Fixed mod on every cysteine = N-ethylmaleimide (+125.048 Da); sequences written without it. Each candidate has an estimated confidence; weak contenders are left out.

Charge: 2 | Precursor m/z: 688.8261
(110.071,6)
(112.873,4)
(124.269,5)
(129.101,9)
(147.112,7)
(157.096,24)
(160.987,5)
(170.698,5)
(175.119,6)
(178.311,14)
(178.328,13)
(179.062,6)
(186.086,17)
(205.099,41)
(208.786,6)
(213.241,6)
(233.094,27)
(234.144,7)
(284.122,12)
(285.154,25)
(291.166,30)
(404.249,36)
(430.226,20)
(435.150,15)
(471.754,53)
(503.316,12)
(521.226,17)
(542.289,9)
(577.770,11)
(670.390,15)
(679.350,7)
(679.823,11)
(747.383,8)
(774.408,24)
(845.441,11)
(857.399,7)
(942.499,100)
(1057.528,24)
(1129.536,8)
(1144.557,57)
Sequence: TMSDPAGNESIVR [confident, 99%]
PTMs: none
Chemical formula: C55H93N17O22S
Precursor mass error: -1.8 ppm
Cleavages seen: 6 of 12
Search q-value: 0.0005
Precursor neutral mass: 1375.638 Da
Stretches of unproven order: T1-M2, G7-V12
Ions assigned:
942.499,y9
1144.557,y11
471.754,y9++
205.099,a2
233.094,b2
1057.528,y10
774.408,y7
435.150,b4
284.122,int DPA
845.441,y8
679.823,parent-H2O++
175.119,y1

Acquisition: Organisms in this study: Yarrowia lipolytica and Rhodotorula toruloides. Conditions of this sample: strain: IFO0880; material: cells; method: label-free data-dependent acquisition, Orbitrap Fusion Lumos. The protein sample was treated with trypsin for digestion. Note that fragmentation was by HCD.